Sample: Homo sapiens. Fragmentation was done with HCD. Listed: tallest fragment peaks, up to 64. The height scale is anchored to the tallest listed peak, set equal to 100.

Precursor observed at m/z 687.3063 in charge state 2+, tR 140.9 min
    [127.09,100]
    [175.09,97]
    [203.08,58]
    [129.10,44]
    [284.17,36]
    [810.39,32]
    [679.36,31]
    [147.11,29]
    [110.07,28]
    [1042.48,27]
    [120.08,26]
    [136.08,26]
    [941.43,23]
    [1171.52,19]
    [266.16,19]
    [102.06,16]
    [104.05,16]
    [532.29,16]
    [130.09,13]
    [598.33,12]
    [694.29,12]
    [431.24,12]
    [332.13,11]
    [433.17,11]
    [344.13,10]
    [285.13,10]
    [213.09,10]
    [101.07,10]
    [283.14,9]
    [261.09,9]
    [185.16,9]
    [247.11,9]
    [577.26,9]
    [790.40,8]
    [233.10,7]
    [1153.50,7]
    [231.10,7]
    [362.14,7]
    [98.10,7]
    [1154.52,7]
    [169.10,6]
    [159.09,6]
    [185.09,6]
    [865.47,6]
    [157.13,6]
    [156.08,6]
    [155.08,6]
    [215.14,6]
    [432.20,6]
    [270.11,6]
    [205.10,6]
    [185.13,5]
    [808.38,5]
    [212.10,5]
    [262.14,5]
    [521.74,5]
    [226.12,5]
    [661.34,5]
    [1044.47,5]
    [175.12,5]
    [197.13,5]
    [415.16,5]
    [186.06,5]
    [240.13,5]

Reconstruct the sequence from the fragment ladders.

The 2+ precursor ion, m/z 687.3063, has neutral mass 1372.598 Da.

y ladder (C-terminus first), start = water + proton (19.018):
y1 147.11: +128.09 = K
y2 284.17: +137.06 = H
y3 431.24: +147.07 = F
y4 532.29: +101.05 = T
y5 679.36: +147.07 = F
y6 810.39: +131.03 = M
y7 941.43: +131.04 = M
y8 1042.48: +101.05 = T
y9 1171.52: +129.04 = E
Gap between the last y ion and the whole peptide (MH+): 202.09 = a gap (could be A + M, or T + T, in either order)

b series, N-terminal end first, starting from the mass of a proton (1.007):
b2 203.08: +202.07 = a gap (could be A + M, or D + S, in either order)
b3 332.13: +129.05 = E
b4 433.17: +101.04 = T

Partial sequence: <202.07>ETMMFTFHK.

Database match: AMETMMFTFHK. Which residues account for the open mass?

202.07 = AM (calculated 202.078)
Calculated mass 1372.598 Da; observed 1372.598 Da.

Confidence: 0.99
Fragment annotation:
  102.06 imm E
  104.05 imm M
  110.07 imm H
  120.08 imm F
  129.10 y1-H2O
  130.09 y1-NH3
  147.11 y1
  175.09 a2
  203.08 b2
  205.10 internal TM-CO
  213.09 internal ET-H2O
  231.10 internal ET
  233.10 internal TM
  261.09 internal ME
  266.16 y2-H2O
  284.17 y2
  285.13 internal FH
  332.13 b3
  344.13 internal MET-H2O
  362.14 internal MET
  415.16 b4-H2O
  431.24 y3
  433.17 b4
  521.74 y8++
  532.29 y4
  577.26 y9-H2O++
  661.34 y5-H2O
  679.36 y5
  810.39 y6
  941.43 y7
  1042.48 y8
  1153.50 y9-H2O
  1171.52 y9